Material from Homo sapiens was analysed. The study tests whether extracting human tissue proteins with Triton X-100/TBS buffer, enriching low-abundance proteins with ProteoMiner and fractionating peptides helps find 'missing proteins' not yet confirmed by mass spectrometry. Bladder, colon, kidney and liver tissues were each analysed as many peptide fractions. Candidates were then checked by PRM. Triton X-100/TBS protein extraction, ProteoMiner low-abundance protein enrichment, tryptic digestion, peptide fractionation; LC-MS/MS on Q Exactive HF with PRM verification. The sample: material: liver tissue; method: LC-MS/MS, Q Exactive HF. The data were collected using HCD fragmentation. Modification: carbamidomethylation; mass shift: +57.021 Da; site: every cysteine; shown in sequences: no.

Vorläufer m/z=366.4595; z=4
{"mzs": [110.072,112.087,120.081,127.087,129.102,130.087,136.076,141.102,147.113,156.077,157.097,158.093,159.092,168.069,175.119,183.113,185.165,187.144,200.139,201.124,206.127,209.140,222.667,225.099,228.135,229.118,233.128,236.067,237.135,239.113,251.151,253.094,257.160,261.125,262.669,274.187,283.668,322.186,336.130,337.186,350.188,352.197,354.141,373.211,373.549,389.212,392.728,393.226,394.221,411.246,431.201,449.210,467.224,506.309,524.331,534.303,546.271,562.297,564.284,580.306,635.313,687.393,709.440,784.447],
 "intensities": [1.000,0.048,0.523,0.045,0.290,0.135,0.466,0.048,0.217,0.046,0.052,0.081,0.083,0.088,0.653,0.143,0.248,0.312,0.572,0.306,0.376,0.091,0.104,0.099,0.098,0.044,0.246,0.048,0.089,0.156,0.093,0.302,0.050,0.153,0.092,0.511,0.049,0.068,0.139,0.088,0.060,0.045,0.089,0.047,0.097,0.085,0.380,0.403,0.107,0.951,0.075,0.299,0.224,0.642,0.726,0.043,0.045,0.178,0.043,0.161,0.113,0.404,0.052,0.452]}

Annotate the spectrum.
110.072 imm. H | 411.246 y3 | 524.331 y4 | 175.119 y1 | 274.187 y2 | 136.076 imm. Y | 784.447 y6 | 687.393 y5 | 392.728 y6^2+ | 206.127 y3^2+ | 201.124 LD-CO internal | 253.094 DH internal | 185.165 a2 | 233.128 b4^2+ | 467.224 LDHT internal | 239.113 HT internal | 261.125 PY internal | 336.130 DHT-H2O internal | 394.221 y3-NH3 | 225.099 DH-CO internal | 251.151 LH internal | 262.669 y4^2+ | 209.140 HV-CO internal | 237.135 HV internal | 354.141 DHT internal | 158.093 y1-NH3 | 257.160 y2-NH3 | 112.087 imm. R-NH3 | 352.197 HTI internal | 229.118 LD internal

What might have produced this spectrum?
VLDHTIPYLHVR
Match probability: 99%

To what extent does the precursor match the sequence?
m/z calculated: 366.4596. Resulting error: -0.2 ppm.